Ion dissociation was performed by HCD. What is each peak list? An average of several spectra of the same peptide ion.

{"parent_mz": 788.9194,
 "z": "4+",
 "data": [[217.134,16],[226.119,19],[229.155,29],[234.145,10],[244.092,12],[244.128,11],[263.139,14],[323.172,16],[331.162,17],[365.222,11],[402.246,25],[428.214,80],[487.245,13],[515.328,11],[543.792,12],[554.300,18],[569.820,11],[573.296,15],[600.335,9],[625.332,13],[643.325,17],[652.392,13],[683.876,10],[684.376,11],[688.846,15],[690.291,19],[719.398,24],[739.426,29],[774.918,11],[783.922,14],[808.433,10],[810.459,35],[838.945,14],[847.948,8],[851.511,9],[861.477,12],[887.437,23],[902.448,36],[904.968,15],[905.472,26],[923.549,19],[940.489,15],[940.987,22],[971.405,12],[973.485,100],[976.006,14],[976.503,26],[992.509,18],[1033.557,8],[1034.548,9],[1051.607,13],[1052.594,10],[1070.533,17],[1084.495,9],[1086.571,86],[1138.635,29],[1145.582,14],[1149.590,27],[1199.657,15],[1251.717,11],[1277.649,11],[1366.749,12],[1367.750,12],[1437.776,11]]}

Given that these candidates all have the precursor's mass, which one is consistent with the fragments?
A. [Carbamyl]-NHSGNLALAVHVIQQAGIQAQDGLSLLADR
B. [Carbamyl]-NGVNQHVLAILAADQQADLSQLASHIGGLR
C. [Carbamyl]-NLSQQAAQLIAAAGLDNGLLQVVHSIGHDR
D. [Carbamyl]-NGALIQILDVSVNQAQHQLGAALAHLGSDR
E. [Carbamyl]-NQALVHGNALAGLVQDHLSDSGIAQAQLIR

(B)

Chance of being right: 0.99
Fragment annotation:
- 402.246: y4
- 428.214: int. QADL
- 515.328: y5
- 569.820: y11++
- 652.392: y6
- 683.876: y13++
- 684.376: y13++ M+1
- 719.398: y14++
- 739.426: y7
- 774.918: y15-NH3++
- 810.459: y8
- 838.945: y16-NH3++
- 904.968: y17++
- 905.472: b8
- 923.549: y9
- 940.489: y18++
- 940.987: y18++ M+1
- 976.006: y19++
- 976.503: b9
- 1051.607: y10
- 1052.594: y10 M+1
- 1138.635: y11
- 1251.717: y12
- 1366.749: y13
- 1367.750: y13 M+1
- 1437.776: y14